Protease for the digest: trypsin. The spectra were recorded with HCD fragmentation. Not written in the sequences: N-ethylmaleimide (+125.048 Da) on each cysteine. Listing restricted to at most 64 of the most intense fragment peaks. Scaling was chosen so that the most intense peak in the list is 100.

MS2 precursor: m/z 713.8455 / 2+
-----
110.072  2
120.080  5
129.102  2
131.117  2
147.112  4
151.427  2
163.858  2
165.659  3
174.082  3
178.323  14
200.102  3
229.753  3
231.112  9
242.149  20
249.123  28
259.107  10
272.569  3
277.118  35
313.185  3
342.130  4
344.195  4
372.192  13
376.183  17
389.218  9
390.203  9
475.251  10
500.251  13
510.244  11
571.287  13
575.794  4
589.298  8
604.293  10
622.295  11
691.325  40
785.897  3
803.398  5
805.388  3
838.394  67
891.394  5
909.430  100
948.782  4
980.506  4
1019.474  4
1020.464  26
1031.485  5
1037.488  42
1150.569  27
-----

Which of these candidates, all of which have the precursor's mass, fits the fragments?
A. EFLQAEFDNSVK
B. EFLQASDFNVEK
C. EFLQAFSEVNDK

Pick C, EFLQAFSEVNDK. Matches among the b and y ions: 9 for A, 10 for B and 13 for C.

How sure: near certain
Marked peaks:
* 147.112 = y1
* 376.183 = y3
* 475.251 = y4
* 604.293 = y5
* 691.325 = y6
* 838.394 = y7
* 909.430 = y8
* 1037.488 = y9
* 1150.569 = y10
* 575.794 = y10^2
* 277.118 = b2
* 390.203 = b3
* 589.298 = b5
* 129.102 = y1-H2O
* 1019.474 = y9-H2O
* 1020.464 = y9-NH3
* 510.244 = y9-H2O^2
* 259.107 = b2-H2O
* 372.192 = b3-H2O
* 500.251 = b4-H2O
* 571.287 = b5-H2O
* 805.388 = b7-H2O
* 249.123 = a2
* 200.102 = internal QA
* 242.149 = internal LQ
* 313.185 = internal LQA
* 389.218 = internal FLQ
* 120.080 = Imm-F